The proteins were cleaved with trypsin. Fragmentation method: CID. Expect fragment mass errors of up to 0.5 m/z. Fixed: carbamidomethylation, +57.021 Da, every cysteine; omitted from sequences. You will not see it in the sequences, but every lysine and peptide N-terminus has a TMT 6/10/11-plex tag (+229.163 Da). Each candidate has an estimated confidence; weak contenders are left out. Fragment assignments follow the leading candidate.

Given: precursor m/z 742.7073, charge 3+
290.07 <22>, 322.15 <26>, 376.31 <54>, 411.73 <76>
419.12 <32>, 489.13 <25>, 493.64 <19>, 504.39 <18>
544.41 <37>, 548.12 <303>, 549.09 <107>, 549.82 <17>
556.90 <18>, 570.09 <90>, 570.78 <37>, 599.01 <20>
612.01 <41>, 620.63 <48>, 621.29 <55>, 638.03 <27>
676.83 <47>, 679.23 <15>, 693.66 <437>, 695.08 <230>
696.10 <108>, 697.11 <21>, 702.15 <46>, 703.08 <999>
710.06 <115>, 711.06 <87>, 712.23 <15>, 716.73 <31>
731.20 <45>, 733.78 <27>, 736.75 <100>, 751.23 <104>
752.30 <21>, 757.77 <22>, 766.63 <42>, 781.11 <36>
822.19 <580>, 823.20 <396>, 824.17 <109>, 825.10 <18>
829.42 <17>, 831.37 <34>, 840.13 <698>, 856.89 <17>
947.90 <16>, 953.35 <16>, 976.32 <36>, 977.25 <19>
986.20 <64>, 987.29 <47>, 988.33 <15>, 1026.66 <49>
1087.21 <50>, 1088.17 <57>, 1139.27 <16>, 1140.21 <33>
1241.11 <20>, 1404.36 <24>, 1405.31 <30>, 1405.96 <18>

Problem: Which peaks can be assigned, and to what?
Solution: {"y4": 548.12, "y5 +F": 695.08, "y7 +YQ": 986.20, "y8 +T": 1087.21, "y11 +PGY": 1404.36, "y11^2+": 703.08, "b4": 638.03, "b5 +L": 751.23, "b6 +A": 822.19, "b8 +PG": 976.32, "b9 +Y": 1139.27, "b9^2+": 570.09, "b10^2+ +T": 620.63, "b11^2+ +Y": 702.15, "b13^2+ +QF": 840.13, "b11-H2O^2+ or y11-H2O^2+": 693.66, "p-H2O^3+": 736.75, "y4 M+1": 549.09, "y5 M+1": 696.10, "b5 M+1": 752.30, "b8 M+1": 977.25, "y7 M+1": 987.29}

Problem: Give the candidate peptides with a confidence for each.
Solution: SYTGLAPGYTYQFPEFR - near certain, 99%

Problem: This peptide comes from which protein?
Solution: RNA-binding protein Musashi homolog 1 (Msi1, Q61474), residues 231 to 247.

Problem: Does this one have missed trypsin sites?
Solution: None present.